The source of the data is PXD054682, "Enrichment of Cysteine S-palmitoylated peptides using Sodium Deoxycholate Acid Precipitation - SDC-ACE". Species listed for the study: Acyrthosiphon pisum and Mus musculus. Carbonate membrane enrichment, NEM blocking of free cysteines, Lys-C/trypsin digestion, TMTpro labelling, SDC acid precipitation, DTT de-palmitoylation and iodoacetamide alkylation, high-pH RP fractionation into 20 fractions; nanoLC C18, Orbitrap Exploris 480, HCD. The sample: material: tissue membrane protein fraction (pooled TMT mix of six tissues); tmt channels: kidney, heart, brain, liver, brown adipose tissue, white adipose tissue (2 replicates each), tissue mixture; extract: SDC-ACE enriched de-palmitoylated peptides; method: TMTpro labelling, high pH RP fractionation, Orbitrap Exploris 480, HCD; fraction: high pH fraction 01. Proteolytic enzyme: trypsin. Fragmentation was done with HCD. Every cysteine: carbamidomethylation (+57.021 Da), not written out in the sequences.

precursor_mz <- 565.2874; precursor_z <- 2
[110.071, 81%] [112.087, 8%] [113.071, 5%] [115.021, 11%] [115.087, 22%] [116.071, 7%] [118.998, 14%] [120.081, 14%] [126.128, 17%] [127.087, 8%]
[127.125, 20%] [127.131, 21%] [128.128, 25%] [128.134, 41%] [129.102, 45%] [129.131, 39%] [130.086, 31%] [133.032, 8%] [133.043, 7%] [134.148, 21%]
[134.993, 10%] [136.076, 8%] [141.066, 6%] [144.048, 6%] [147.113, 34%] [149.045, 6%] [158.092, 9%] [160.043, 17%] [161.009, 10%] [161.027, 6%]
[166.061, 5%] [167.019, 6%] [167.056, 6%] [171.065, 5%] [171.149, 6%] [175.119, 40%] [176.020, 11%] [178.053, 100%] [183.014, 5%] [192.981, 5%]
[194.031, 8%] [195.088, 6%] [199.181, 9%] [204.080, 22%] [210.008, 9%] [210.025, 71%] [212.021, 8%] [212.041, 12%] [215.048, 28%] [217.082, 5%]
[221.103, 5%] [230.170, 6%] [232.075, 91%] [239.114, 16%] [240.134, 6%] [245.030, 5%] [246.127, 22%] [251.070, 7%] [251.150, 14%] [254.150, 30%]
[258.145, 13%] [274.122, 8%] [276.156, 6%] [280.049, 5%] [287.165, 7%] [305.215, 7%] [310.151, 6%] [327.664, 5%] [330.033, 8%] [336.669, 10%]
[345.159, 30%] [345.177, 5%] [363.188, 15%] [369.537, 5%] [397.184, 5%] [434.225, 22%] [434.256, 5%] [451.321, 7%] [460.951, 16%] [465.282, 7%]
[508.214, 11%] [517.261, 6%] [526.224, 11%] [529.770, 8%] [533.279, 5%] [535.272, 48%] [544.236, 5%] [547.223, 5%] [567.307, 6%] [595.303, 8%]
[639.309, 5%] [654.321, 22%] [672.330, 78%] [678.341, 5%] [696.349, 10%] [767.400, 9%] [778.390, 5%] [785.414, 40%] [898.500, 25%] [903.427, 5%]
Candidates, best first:
1) ACLIHTASEK: 0.99
Elemental formula: C47H80N14O16S; Mass error: +0.4 ppm; Intensity explained: 42%; Cleavages seen: 9 of 9; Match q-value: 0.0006; From protein: Zinc transporter ZIP6 (Slc39a6, Q8C145); Precursor neutral mass: 1128.560 Da; Order taken from the database: none
Ions assigned:
- 110.071: immonium H
- 129.102: y1-H2O
- 130.086: y1-NH3
- 133.043: immonium C(cam)
- 147.113: y1
- 204.080: a2
- 232.075: b2
- 258.145: y2-H2O
- 276.156: y2
- 310.151: internal HTA
- 327.664: y6-H2O++
- 336.669: y6++
- 345.159: b3
- 345.177: y3-H2O
- 363.188: y3
- 397.184: internal HTAS
- 434.225: y4
- 465.282: internal LIHT
- 517.261: y5-H2O
- 529.770: y9++
- 535.272: y5
- 567.307: a5
- 595.303: b5
- 654.321: y6-H2O
- 672.330: y6
- 678.341: b6-H2O
- 696.349: b6
- 785.414: y7
- 898.500: y8